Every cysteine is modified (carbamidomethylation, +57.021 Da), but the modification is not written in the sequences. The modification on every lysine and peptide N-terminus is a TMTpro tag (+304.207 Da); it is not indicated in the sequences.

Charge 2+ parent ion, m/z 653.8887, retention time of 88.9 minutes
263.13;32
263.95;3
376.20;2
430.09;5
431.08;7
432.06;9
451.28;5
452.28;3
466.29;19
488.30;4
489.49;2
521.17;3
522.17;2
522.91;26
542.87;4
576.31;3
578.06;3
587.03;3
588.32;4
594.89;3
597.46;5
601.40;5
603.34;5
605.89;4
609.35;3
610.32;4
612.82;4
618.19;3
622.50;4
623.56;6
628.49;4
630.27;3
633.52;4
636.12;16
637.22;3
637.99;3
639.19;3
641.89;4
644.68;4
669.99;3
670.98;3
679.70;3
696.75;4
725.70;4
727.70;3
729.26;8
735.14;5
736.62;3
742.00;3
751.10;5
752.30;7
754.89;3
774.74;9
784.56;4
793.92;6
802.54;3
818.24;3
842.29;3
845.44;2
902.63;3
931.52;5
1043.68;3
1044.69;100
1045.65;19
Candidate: ALQSNIIPF - fairly high
Elemental formula: C55[13C]7H100N12[15N]2O16 | Calculated monoisotopic mass: 1305.7617 Da | Error: +0.9 ppm | Bonds covered: 2 of 8 | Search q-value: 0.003 | Measured neutral mass: 1305.763 Da | Peptide ends: one end was not made by the enzyme | Order not shown by the fragments: A1-S4, N5-I7, P8-F9
Peak assignments: 263.13 y2; 603.34 y5; 1044.69 b7; 1045.65 b7 M+1

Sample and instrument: This one is from Homo sapiens. Sample conditions: material: retina (macular punch inferior to fovea); mixed in multiplex: post-mortem interval 12 h and 18 h, 7 donors; fraction: high pH fraction 28% acetonitrile. Proteins were digested with trypsin. Fragment spectra were generated by CID and measured on Orbitrap Eclipse. MS2 resolution: low (0.5 m/z tolerance).